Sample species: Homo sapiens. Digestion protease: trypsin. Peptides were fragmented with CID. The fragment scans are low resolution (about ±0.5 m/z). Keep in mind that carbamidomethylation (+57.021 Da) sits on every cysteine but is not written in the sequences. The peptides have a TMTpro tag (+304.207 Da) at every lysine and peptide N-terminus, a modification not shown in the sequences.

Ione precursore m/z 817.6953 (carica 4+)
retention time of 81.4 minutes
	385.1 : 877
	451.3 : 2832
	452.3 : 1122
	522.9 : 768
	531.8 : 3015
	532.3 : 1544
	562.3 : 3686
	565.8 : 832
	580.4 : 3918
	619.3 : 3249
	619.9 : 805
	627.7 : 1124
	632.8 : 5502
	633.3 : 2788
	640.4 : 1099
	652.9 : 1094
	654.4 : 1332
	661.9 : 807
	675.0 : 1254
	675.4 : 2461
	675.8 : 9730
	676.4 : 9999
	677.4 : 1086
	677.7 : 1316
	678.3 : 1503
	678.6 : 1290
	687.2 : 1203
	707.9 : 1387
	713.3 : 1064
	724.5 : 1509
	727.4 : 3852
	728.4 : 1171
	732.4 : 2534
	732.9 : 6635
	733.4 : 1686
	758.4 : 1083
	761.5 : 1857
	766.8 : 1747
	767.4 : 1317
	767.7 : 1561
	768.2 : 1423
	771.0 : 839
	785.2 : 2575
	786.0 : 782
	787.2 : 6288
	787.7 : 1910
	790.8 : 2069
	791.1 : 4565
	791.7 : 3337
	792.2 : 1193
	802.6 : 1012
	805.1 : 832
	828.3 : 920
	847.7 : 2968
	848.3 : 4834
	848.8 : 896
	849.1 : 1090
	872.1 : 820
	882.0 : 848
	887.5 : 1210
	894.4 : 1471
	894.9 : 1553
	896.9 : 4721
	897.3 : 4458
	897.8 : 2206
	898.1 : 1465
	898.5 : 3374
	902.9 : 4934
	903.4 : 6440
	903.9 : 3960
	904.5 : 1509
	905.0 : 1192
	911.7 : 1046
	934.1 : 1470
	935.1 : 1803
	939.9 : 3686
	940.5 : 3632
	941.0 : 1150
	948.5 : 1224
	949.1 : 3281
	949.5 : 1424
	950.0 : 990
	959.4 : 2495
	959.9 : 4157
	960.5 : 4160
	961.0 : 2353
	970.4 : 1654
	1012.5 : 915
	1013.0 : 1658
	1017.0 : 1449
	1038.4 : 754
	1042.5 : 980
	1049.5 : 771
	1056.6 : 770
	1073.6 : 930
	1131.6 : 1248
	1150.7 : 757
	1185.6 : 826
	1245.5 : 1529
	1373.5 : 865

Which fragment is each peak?
451.3 is y1, 452.3 is y1 isotope, 562.3 is b7++, 580.4 is y2, 619.3 is b8++, 632.8 is b11+++, 654.4 is b3, 675.8 is b9++, 727.4 is y3, 728.4 is y3 isotope, 732.9 is b10++, 791.1 is y14+++, 896.9 is b17+++, 903.4 is y9++, 948.5 is b11++, 959.9 is y10++, 970.4 is y5, 1012.5 is b12++, 1185.6 is y14++

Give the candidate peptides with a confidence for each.
HLVDEPQNLIKQNCDQFEK - near certain

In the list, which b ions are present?
b3, b7, b8, b9, b10, b11, b12 and b17.

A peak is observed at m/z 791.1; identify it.
The signal at m/z 791.1 corresponds to y14+++, namely the last 14 residues (PQNLIKQNCDQFEK), charge 3+.

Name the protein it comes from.
Albumin (ALB, P02769, Bos taurus), residues 402 to 420.